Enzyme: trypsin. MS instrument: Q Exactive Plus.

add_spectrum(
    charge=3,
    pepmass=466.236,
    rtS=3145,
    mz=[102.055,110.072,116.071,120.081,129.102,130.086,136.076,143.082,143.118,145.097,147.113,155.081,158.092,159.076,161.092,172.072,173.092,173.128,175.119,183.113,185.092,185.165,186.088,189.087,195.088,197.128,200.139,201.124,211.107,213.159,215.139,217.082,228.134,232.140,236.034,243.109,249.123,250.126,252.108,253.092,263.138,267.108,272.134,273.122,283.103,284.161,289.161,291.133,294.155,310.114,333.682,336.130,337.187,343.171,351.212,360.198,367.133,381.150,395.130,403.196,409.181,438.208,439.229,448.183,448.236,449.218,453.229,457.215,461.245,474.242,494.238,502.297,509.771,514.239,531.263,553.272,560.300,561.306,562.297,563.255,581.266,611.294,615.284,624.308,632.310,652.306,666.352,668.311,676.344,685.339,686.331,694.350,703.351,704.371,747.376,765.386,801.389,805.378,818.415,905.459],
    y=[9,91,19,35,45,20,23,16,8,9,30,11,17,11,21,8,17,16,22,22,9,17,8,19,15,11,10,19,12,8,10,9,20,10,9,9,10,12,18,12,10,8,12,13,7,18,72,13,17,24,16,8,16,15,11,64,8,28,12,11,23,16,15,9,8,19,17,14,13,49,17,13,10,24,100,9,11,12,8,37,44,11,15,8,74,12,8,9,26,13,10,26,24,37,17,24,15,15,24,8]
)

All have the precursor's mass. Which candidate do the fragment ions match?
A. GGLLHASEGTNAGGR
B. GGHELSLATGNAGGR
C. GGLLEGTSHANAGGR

GGHELSLATGNAGGR, listed as B.

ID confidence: 0.99
Marked peaks: 175.119 y1, 232.140 y2, 289.161 y3, 360.198 y4, 474.242 y5, 531.263 y6, 632.310 y7, 703.351 y8, 252.108 b3, 381.150 b4, 494.238 b5, 581.266 b6, 291.133 b6^2, 694.350 b7, 765.386 b8, 158.092 y1-NH3, 272.134 y3-NH3, 343.171 y4-NH3, 457.215 y5-NH3, 514.239 y6-NH3, 615.284 y7-NH3, 685.339 y8-H2O, 563.255 b6-H2O, 676.344 b7-H2O, 747.376 b8-H2O, 905.459 b10-H2O, 453.229 b10-H2O^2, 553.272 a6, 666.352 a7, 145.097 int AT-CO, 155.081 int AT-H2O, 159.076 int TG, 172.072 int GN, 173.092 int AT, 173.128 int LS-CO, 183.113 int LS-H2O, 186.088 int NA, 195.088 int GH, 201.124 int LS, 243.109 int GNA, 267.108 int HE, 102.055 imm(E), 110.072 imm(H)